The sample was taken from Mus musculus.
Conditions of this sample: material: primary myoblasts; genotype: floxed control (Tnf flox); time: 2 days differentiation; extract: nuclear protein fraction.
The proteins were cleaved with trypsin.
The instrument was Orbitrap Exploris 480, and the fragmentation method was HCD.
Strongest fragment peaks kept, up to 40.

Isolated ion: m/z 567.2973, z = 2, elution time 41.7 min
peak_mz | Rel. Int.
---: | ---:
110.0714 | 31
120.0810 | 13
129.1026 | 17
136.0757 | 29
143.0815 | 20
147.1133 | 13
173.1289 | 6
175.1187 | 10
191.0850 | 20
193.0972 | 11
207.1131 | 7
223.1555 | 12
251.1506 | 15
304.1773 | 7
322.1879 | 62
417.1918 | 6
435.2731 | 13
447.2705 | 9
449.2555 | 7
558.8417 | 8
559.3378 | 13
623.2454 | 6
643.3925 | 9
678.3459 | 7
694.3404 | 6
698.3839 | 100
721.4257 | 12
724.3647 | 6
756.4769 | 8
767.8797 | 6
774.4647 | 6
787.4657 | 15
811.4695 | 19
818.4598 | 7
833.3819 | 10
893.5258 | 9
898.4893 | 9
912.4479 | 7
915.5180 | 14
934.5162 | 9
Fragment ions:
147.1133,y1
787.4657,y7
915.5180,y8
129.1026,y1-H2O
898.4893,y8-NH3
449.2555,y8-H2O^2
191.0850,a2
Likeliest peptide: SMQDAELLVK
Match confidence: 90%
Elemental formula: C48H84N12O17S; Monoisotopic mass: 1132.5798 Da; Precursor mass error: +0.2 ppm; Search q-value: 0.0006; Protein match: Microtubule-actin cross-linking factor 1, isoforms 1/2/3/4 (Macf1, Q9QXZ0); Location: 1165-1174; Observed mass: 1132.580 Da; Order not shown by the fragments: S1-M2, D4-V9